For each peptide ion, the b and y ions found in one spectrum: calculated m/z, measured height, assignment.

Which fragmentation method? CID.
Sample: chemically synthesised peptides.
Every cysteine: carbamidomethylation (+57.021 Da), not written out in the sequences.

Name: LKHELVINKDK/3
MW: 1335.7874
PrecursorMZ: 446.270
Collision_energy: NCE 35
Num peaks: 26
147.113 42 y1
242.186 208 b2
252.642 10 y4++
262.140 31 y2
309.184 146 y5++
311.190 156 b5++
358.719 73 y6++
360.724 510 b6++
379.245 21 b3
390.235 52 y3
415.261 94 y7++
417.266 270 b7++
474.287 21 b8++
479.782 94 y8++
504.278 229 y4
508.288 62 b4
538.335 31 b9++
548.311 999 y9++
595.848 229 b10++
612.359 166 y10++
617.362 323 y5
621.372 73 b5
716.430 62 y6
720.440 94 b6
829.514 31 y7
833.524 10 b7

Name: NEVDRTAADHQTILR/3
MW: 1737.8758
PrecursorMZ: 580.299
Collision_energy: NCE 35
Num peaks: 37
175.119 60 y1
244.093 130 b2
251.671 10 y4++
288.203 60 y2
315.700 20 y5++
343.161 60 b3
358.172 20 b6++
384.230 729 y6++
393.691 20 b7++
401.287 120 y3
429.209 10 b8++
441.743 80 y7++
458.188 90 b4
477.262 80 y8++
486.723 40 b9++
502.335 829 y4
512.780 50 y9++
555.252 310 b10++
563.304 240 y10++
614.289 70 b5
619.281 290 b11++
630.393 799 y5
641.355 240 y11++
669.805 120 b12++
698.868 340 y12++
715.337 20 b6
726.347 110 b13++
748.402 999 y13++
767.452 210 y6
782.889 140 b14++
786.374 70 b7
812.924 130 y14++
857.411 120 b8
882.479 60 y7
953.516 40 y8
972.438 569 b9
1109.497 50 b10

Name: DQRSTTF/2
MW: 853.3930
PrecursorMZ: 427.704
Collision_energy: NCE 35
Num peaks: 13
166.086 632 y1
244.093 82 b2
267.134 347 y2
294.640 41 b5++
345.164 245 b6++
368.182 20 y3
370.190 20 y6++
400.194 163 b3
455.214 41 y4
487.226 41 b4
588.274 347 b5
611.315 224 y5
689.321 999 b6

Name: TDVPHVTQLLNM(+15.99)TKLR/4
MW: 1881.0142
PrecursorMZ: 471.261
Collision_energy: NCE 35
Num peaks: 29
217.082 110 b2
275.635 10 b5++
288.203 30 y2
297.841 10 y7+++
316.150 30 b3
325.169 20 b6++
375.693 10 b7++
389.716 30 y6++
411.904 20 y10+++
413.203 20 b4
439.722 20 b8++
444.927 30 y11+++
446.258 70 y7++
490.613 310 y12+++
496.264 10 b9++
502.800 80 y8++
517.346 20 y4
522.964 879 y13+++
550.262 80 b5
552.806 20 b10++
555.987 999 y14+++
566.829 30 y9++
594.329 380 y15+++
617.353 100 y10++
649.330 70 b6
666.887 60 y11++
735.417 20 y12++
778.424 10 y6
783.943 30 y13++

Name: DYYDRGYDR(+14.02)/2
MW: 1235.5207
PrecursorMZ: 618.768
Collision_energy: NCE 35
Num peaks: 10
189.135 60 y1
279.098 20 b2
340.677 320 y5++
398.191 20 y6++
479.723 20 y7++
524.246 50 y4
561.254 999 y8++
713.289 10 b5
933.374 40 b7
1048.401 150 b8

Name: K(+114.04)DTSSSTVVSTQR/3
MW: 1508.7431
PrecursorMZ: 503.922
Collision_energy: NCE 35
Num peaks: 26
175.119 20 y1
246.132 20 y4++
295.666 150 y5++
303.178 70 y2
345.201 80 y6++
358.172 20 b2
395.725 30 y7++
404.225 240 y3
411.185 70 b7++
439.241 50 y8++
459.220 50 b3
460.720 629 b8++
491.257 709 y4
510.254 70 b9++
546.252 20 b4
553.770 320 b10++
576.796 30 y11++
590.326 999 y5
604.294 60 b11++
633.284 60 b5
634.310 100 y12++
668.323 70 b12++
689.394 80 y6
720.316 40 b6
821.364 100 b7
920.432 170 b8

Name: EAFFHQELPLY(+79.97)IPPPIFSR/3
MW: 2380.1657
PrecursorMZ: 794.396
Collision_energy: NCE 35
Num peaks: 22
358.708 30 y6++
407.235 230 y7++
409.219 10 y3
585.291 10 y9++
606.806 40 b10++
619.356 30 y5
690.360 170 y11++
716.409 60 y6
728.321 999 b11++
746.902 20 y12++
784.863 260 b12++
813.462 749 y7
833.389 30 b13++
889.384 10 b7
926.546 30 y8
986.984 10 b16++
1002.468 120 b8
1169.575 10 y9
1212.605 10 b10
1455.634 10 b11
1492.796 10 y12
1568.719 40 b12

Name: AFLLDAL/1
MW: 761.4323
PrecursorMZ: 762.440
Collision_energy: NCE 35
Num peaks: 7
219.113 10 b2
332.197 150 b3
431.250 70 y4
445.281 150 b4
544.334 90 y5
560.308 250 b5
631.345 999 b6

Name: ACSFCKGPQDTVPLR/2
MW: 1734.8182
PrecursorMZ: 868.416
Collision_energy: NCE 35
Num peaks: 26
385.256 200 y3
466.175 30 b4
484.324 60 y4
555.817 40 y10++
585.372 460 y5
626.206 70 b5
635.832 60 y11++
700.399 60 y6
709.366 70 y12++
752.882 160 y13++
754.301 130 b6
811.323 120 b7
828.457 30 y7
832.898 80 y14++
908.375 10 b8
925.510 280 y8
982.532 999 y9
1036.434 40 b9
1110.627 190 y10
1151.461 330 b10
1252.509 40 b11
1270.657 110 y11
1351.577 180 b12
1417.726 30 y12
1504.758 40 y13
1561.714 30 b14

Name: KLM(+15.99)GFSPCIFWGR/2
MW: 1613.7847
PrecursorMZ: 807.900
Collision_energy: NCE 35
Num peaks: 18
418.220 143 y3
565.288 380 y4
593.312 143 b5
678.372 143 y5
680.344 190 b6
687.310 95 y11++
743.852 333 y12++
777.396 190 b7
838.403 48 y6
935.456 999 y7
1022.488 856 y8
1050.511 95 b9
1169.556 143 y9
1197.579 95 b10
1226.578 523 y10
1373.613 190 y11
1383.659 48 b11
1486.697 95 y12

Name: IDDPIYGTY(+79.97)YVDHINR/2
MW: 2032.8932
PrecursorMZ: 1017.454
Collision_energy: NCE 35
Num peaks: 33
344.145 20 b3
402.246 50 y3
441.198 40 b4
539.305 190 y4
554.282 80 b5
580.250 20 y8++
654.332 140 y5
659.285 40 y10++
717.345 150 b6
740.816 170 y11++
753.400 70 y6
774.367 40 b7
797.359 50 y12++
845.885 999 y13++
873.377 20 b14++
875.415 90 b8
903.398 490 y14++
916.464 170 y7
930.398 30 b15++
960.912 180 y15++
1118.444 80 b9
1159.493 110 y8
1260.541 140 y9
1281.508 40 b10
1317.562 470 y10
1380.576 80 b11
1480.626 240 y11
1495.603 30 b12
1593.710 20 y12
1632.662 50 b13
1690.762 20 y13
1745.746 40 b14
1859.789 40 b15

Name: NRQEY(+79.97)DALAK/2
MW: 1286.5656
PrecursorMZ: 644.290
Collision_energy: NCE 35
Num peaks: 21
218.150 240 y2
271.151 150 b2
331.234 90 y3
386.145 20 b5++
399.210 70 b3
402.271 789 y4
443.658 80 b6++
479.177 160 b7++
517.298 50 y5
528.253 190 b4
535.719 140 b8++
571.237 60 b9++
587.269 130 y9++
760.328 170 y6
771.282 60 b5
886.309 999 b6
889.370 80 y7
957.346 509 b7
1017.429 10 y8
1070.430 969 b8
1141.467 879 b9

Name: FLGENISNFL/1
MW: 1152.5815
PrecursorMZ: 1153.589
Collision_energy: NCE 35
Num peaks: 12
447.224 21 b4
480.245 21 y4
561.267 64 b5
593.329 21 y5
674.351 330 b6
707.372 74 y6
761.383 117 b7
836.415 32 y7
875.426 319 b8
893.436 138 y8
1006.520 53 y9
1022.494 999 b9

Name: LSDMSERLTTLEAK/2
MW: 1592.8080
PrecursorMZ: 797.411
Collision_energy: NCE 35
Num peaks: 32
316.150 44 b3
347.193 78 y3
410.187 11 b7++
447.191 11 b4
460.277 111 y4
466.282 33 y8++
517.253 22 b9++
534.223 22 b5
561.324 155 y5
567.777 44 b10++
574.320 55 y10++
624.319 33 b11++
639.840 988 y11++
662.372 100 y6
663.265 44 b6
688.840 67 b12++
697.353 166 y12++
724.359 67 b13++
740.869 144 y13++
775.456 255 y7
819.367 100 b7
931.557 200 y8
932.451 200 b8
1033.498 233 b9
1060.600 55 y9
1134.546 266 b10
1147.632 67 y10
1247.630 344 b11
1278.672 22 y11
1376.673 999 b12
1393.699 22 y12
1447.710 389 b13